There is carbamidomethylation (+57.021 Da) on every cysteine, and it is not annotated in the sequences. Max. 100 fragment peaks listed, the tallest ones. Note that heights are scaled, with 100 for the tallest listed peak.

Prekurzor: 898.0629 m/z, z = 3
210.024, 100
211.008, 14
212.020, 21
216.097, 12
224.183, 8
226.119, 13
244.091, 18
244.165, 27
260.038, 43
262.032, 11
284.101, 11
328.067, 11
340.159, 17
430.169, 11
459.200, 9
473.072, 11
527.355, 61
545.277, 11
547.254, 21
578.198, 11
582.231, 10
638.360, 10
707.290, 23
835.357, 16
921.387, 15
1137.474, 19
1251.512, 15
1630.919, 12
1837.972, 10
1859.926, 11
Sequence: NPQVASTWNEVNTNSNTQCGSNNR
ID confidence: 90%
Could also be: nothing close
PTMs: only the fixed ones; Molecular formula: C106H166N38O43S; Calculated mass: 2691.1692 Da; Precursor mass error: -0.9 ppm; Share of listed intensity explained: 19%; Cleavages seen: 6 of 23; Protein match: Pericentriolar material 1 protein (Pcm1, Q9R0L6); Measured neutral mass: 2691.167 Da
Identified fragments: 340.159: b3, 547.254: y5, 707.290: y6, 835.357: y7, 1137.474: y10, 1251.512: y11

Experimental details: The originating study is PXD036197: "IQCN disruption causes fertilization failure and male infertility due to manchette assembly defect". The sample was prepared from Mus musculus. Experimental condition: strain: C57BL/6J; material: testis; time: 8 weeks of age; extract: calmodulin immunoprecipitation eluate. The proteins underwent trypsin digestion. Run on Q Exactive HF. The peak lists were processed by MaxQuant, which moves fragments of known charge to their 1+ m/z.